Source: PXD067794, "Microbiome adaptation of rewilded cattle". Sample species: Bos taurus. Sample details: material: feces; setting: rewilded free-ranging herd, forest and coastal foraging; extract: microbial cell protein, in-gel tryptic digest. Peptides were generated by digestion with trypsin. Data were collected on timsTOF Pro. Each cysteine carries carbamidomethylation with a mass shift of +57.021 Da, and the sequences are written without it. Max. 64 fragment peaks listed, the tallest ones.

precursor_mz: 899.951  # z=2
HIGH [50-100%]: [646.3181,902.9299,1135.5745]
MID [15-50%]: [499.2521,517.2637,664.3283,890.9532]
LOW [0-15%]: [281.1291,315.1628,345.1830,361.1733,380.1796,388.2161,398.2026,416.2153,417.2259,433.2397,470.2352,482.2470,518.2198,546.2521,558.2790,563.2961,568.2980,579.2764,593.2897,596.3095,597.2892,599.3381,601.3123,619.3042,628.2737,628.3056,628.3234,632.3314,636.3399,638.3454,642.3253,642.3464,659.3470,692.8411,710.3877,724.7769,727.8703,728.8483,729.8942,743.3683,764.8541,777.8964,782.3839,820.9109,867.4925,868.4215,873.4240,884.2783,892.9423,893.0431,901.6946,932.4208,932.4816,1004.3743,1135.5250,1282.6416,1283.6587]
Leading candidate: TGSVATFPGLSNAYSQAK (90%)
Elemental formula: C79H123N21O27 | Matched intensity: 60% | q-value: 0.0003 | Taxon: Bos taurus | Measured neutral mass: 1797.887 Da | Order not fixed by the main ion series: T1-G2, S3-V4, P8-L10, S11-A13, S15-K18
Peak assignments: 345.1830 (b4), 398.2026 (b5-H2O), 416.2153 (b5), 433.2397 (y4), 482.2470 (y9-H2O++), 499.2521 (b6-H2O), 517.2637 (b6), 568.2980 (y11++), 579.2764 (y5-NH3), 596.3095 (y5), 636.3399 (a7), 646.3181 (b7-H2O), 664.3283 (b7), 727.8703 (y14++), 743.3683 (b8-H2O), 820.9109 (y16++), 868.4215 (y8), 890.9532 (p-H2O++), 1135.5745 (y11), 1282.6416 (y12)